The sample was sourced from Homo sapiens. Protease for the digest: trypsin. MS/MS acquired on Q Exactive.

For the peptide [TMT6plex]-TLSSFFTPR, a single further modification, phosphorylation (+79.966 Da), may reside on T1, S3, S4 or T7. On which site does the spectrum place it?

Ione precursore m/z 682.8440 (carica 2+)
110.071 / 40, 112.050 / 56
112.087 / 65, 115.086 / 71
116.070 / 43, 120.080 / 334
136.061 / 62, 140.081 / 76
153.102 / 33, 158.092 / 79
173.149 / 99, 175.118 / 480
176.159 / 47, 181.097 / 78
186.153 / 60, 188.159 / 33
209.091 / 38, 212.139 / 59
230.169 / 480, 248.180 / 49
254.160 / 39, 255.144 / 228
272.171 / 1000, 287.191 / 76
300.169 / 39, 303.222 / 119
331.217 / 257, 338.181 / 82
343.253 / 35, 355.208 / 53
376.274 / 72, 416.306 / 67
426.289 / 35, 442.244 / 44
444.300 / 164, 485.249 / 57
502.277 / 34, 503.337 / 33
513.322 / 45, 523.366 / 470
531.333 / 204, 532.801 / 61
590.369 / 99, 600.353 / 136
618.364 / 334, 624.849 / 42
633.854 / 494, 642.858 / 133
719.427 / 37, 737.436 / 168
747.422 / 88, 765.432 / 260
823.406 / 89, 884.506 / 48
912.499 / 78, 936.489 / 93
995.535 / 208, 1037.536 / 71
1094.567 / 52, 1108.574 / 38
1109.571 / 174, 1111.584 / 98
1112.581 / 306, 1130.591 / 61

The site turns out to be T7: [TMT6plex]-TLSSFFT[Phospho]PR. A fit to b4 at 618.364, b5 at 765.432 and b6 at 912.499 is obtained with T7 and not with S4. Putting the modification on T7 matches b3 at 531.333, b4 at 618.364 and b5 at 765.432; putting it on S3 does not. b1 at 331.217, b4 at 618.364 and b5 at 765.432 will fit T7 but will not fit T1.

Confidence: 99%
Matched peaks: 112.087: immonium R-NH3; 120.080: immonium F; 158.092: y1-NH3; 175.118: y1; 230.169: whole tag; 254.160: y2-H2O; 255.144: y2-NH3; 272.171: y2; 303.222: a1; 331.217: b1; 355.208: y3-H3PO4; 416.306: a2; 426.289: b2-H2O; 444.300: b2; 502.277: y4-H3PO4; 503.337: a3; 513.322: b3-H2O; 531.333: b3; 590.369: a4; 600.353: b4-H2O; 618.364: b4; 633.854: parent-H3PO4 2+; 737.436: a5; 747.422: b5-H2O; 765.432: b5; 823.406: y7-H3PO4; 884.506: a6; 912.499: b6; 936.489: y8-H3PO4; 995.535: b7-H3PO4